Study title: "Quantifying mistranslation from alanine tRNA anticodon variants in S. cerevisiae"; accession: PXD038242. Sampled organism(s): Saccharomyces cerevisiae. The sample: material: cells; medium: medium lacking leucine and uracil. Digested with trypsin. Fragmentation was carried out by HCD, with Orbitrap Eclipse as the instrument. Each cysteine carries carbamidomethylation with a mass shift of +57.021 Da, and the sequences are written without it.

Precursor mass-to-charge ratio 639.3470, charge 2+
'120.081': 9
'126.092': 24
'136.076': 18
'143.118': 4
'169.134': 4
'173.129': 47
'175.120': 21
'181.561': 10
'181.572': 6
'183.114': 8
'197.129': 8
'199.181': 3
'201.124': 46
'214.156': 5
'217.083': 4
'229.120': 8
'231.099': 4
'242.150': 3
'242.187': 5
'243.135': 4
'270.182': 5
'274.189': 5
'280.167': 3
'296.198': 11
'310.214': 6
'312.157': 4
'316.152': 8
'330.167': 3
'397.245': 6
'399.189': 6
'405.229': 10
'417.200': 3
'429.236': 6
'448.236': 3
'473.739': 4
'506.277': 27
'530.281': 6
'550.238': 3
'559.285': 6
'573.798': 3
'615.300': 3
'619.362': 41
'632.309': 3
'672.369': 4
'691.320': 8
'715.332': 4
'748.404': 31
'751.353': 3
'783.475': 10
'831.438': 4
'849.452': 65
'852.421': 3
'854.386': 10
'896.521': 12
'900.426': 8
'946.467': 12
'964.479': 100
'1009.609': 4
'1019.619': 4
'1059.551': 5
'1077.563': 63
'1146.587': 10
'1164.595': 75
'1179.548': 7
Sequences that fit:
- ISLDTELTMVR (prob. 0.99)
Monoisotopic mass: 1276.6697 Da
Error: +7.6 ppm
Cleavages seen: 10 of 10
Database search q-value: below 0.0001
Source protein: Vacuolar transporter chaperone complex subunit 4 (VTC4, P47075)
Residues: 374-384
Precursor neutral mass: 1276.679 Da
Assignments:
m/z 964.479: y8
m/z 1164.595: y10
m/z 849.452: y7
m/z 1077.563: y9
m/z 173.129: a2
m/z 201.124: b2
m/z 619.362: y5
m/z 748.404: y6
m/z 506.277: y4
m/z 175.120: y1
m/z 946.467: y8-H2O
m/z 296.198: b3-H2O
m/z 405.229: y3
m/z 1146.587: y10-H2O
m/z 229.120: internal LD
m/z 316.152: internal SLD
m/z 183.114: b2-H2O
m/z 530.281: b5
m/z 429.236: b4
m/z 274.189: y2
m/z 1059.551: y9-H2O
m/z 473.739: y8-H2O²⁺
m/z 312.157: internal LDT-H2O
m/z 231.099: internal TE
m/z 217.083: internal DT
m/z 831.438: y7-H2O
m/z 243.135: internal EL
m/z 330.167: internal LDT
m/z 417.200: internal SLDT
m/z 573.798: y10-H2O²⁺